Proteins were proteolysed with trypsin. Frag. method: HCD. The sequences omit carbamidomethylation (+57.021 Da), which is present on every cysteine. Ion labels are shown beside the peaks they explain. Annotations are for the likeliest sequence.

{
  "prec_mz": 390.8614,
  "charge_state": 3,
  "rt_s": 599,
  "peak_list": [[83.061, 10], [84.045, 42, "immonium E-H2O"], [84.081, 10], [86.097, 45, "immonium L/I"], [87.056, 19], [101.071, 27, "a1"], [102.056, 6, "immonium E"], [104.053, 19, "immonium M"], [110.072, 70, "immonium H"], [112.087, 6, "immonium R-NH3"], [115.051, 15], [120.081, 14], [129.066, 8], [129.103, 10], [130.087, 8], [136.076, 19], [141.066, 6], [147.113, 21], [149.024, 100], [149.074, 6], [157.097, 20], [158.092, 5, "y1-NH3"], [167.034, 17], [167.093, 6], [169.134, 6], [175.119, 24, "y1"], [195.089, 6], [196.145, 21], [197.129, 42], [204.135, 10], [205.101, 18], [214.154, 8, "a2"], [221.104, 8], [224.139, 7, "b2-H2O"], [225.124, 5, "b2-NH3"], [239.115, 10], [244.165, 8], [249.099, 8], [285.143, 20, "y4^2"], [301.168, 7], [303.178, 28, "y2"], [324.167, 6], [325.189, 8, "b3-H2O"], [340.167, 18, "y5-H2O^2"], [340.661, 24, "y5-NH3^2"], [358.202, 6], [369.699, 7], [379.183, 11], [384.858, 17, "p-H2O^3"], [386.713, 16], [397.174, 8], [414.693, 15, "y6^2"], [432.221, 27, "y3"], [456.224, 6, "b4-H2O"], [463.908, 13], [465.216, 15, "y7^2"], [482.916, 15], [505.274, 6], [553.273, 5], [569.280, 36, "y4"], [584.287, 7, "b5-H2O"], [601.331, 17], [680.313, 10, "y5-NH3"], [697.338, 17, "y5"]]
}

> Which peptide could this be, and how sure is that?
QLTMQHEQR
Match probability: 99%